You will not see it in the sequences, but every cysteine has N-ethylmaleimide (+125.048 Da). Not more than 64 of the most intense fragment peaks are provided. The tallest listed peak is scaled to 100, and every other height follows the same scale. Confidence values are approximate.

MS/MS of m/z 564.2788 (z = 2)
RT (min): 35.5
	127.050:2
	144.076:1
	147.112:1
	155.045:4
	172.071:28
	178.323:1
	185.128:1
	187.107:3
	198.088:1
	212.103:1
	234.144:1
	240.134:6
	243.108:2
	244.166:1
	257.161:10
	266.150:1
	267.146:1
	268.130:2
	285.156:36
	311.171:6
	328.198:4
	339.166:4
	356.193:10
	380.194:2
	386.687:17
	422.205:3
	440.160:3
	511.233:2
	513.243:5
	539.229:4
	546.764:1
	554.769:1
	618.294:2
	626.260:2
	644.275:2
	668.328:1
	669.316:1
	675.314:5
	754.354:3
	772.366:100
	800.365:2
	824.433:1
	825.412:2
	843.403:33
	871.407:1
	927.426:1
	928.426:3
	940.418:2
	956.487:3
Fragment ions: 147.112 is y1, 234.144 is y2, 618.294 is y5, 675.314 is y6, 772.366 is y7, 386.687 is y7^2, 843.403 is y8, 422.205 is y8^2, 956.487 is y9, 172.071 is b2, 285.156 is b3, 356.193 is b4, 754.354 is y7-H2O, 155.045 is b2-NH3, 267.146 is b3-H2O, 268.130 is b3-NH3, 339.166 is b4-NH3, 144.076 is a2, 257.161 is a3, 328.198 is a4, 185.128 is internal IA, 187.107 is internal VS, 212.103 is internal PGG, 440.160 is internal PGGC, 539.229 is internal PGGCV, 626.260 is internal PGGCVS
Possible sequences:
- GNIAPGGCVSK [near certain]
Modifications: only the fixed ones; Calculated mass: 1126.5441 Da; Precursor error: -0.9 ppm; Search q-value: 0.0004; Residues the ladder does not order: G1-N2, G7-V9

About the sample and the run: Species in the dataset: Yarrowia lipolytica and Rhodotorula toruloides. Recorded for this sample: strain: IFO0880; material: cells; method: label-free data-dependent acquisition, Orbitrap Fusion Lumos. Cleaved with trypsin. Fragmentation mode: HCD.